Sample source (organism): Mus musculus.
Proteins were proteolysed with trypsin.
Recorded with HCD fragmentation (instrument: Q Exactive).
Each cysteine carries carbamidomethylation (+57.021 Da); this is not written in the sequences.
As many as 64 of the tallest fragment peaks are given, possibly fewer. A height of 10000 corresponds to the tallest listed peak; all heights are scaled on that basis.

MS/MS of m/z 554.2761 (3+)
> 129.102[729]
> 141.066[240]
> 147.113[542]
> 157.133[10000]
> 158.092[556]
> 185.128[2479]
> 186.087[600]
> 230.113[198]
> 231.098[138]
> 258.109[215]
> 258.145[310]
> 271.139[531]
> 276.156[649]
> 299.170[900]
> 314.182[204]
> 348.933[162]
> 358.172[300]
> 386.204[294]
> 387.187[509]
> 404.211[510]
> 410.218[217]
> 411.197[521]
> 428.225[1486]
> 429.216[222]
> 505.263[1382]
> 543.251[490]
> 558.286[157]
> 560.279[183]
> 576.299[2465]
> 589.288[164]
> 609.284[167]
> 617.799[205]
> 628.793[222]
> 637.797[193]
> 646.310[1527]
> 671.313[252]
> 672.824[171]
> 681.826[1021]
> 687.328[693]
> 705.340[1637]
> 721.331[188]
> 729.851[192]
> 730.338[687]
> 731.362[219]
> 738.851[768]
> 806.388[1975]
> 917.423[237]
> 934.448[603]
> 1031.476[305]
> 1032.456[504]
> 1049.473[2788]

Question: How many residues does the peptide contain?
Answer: 14 residues.

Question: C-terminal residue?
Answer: Lysine (K)

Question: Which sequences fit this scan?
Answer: AINAK(+114.04)DQTEATQEK
Probability: 99%

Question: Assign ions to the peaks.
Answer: a2 at 157.13, y9 at 1049.47, b2 at 185.13, y5 at 576.30, y7 at 806.39, y6 at 705.34, y10^2+ at 646.31, int(NAK(+114.04)) at 428.23, y4 at 505.26, y11^2+ at 681.83, b3 at 299.17, y12^2+ at 738.85, y1-H2O at 129.10, y6-H2O at 687.33, y12-NH3^2+ at 730.34, y2 at 276.16, y8 at 934.45, int(NA) at 186.09, int(NA-CO) at 158.09, y1 at 147.11, y3 at 404.21, y3-NH3 at 387.19, y9-NH3 at 1032.46, int(NAK(+114.04)D) at 543.25, y2-H2O at 258.15, int(K(+114.04)D) at 358.17, y3-H2O at 386.20, y8-NH3 at 917.42, int(QE) at 258.11, int(AK(+114.04)) at 314.18, int(QT) at 230.11, y10-NH3^2+ at 637.80, y12-H2O^2+ at 729.85, y11-H2O^2+ at 672.82, y5-H2O at 558.29, int(TE) at 231.10

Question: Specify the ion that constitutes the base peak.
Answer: m/z 157.133 is a2: the first 2 residues (AI), charge 1+, minus CO.